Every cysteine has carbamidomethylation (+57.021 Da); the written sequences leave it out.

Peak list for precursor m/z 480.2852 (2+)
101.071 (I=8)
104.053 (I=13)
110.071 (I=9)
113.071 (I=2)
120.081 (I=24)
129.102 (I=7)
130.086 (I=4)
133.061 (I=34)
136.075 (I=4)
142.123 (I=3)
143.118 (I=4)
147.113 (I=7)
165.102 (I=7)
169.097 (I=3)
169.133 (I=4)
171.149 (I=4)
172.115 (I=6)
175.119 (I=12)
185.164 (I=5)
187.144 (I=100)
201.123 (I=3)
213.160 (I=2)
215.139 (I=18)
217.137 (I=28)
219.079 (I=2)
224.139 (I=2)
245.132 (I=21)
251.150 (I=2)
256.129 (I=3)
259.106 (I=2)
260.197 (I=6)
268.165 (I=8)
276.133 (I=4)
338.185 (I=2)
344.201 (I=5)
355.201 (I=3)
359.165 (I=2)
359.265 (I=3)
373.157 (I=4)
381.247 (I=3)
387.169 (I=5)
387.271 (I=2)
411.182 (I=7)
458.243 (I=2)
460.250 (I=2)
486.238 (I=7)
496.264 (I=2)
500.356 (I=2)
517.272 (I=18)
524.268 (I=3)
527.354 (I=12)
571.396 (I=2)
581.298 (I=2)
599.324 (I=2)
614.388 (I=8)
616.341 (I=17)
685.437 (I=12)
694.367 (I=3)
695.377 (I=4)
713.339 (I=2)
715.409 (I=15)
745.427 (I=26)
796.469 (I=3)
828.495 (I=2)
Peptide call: TIMSPAVLK
Assignment confidence: 99%
Other candidates: none found
Mods: none
Elemental formula: C43H78N10O12S
Precursor mass error: +3.9 ppm
Matched intensity: 42%
Cleavages seen: 6 of 8
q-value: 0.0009
Source protein: RNA-binding protein 10 (RBM10, P98175)
Protein positions: 528-536
Observed mass: 958.556 Da
Specificity: one end was not made by the enzyme
Residues whose order the peaks leave open: T1-I2, P5-A6
Peaks accounted for:
101.071 (I=8) (?)
104.053 (I=13) (imm(M))
110.071 (I=9) (?)
113.071 (I=2) (?)
120.081 (I=24) (?)
129.102 (I=7) (y1-H2O)
130.086 (I=4) (y1-NH3)
133.061 (I=34) (?)
136.075 (I=4) (?)
142.123 (I=3) (?)
143.118 (I=4) (?)
147.113 (I=7) (y1)
165.102 (I=7) (?)
169.097 (I=3) (?)
169.133 (I=4) (?)
171.149 (I=4) (?)
172.115 (I=6) (?)
175.119 (I=12) (?)
185.164 (I=5) (?)
187.144 (I=100) (a2)
201.123 (I=3) (?)
213.160 (I=2) (?)
215.139 (I=18) (b2)
217.137 (I=28) (?)
219.079 (I=2) (?)
224.139 (I=2) (?)
245.132 (I=21) (?)
251.150 (I=2) (?)
256.129 (I=3) (internal-SPA)
259.106 (I=2) (?)
260.197 (I=6) (y2)
268.165 (I=8) (internal-PAV)
276.133 (I=4) (?)
338.185 (I=2) (?)
344.201 (I=5) (?)
355.201 (I=3) (internal-SPAV)
359.165 (I=2) (?)
359.265 (I=3) (y3)
373.157 (I=4) (?)
381.247 (I=3) (internal-PAVL)
387.169 (I=5) (internal-MSPA)
387.271 (I=2) (?)
411.182 (I=7) (?)
458.243 (I=2) (?)
460.250 (I=2) (?)
486.238 (I=7) (?)
496.264 (I=2) (?)
500.356 (I=2) (?)
517.272 (I=18) (?)
524.268 (I=3) (?)
527.354 (I=12) (y5)
571.396 (I=2) (?)
581.298 (I=2) (?)
599.324 (I=2) (?)
614.388 (I=8) (y6)
616.341 (I=17) (?)
685.437 (I=12) (?)
694.367 (I=3) (?)
695.377 (I=4) (?)
713.339 (I=2) (?)
715.409 (I=15) (?)
745.427 (I=26) (y7)
796.469 (I=3) (?)
828.495 (I=2) (?)

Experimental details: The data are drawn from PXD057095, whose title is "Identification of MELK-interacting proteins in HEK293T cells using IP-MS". The sample material stems from Homo sapiens. The peptides come from proteins digested with trypsin. Measured on Q Exactive HF (HCD).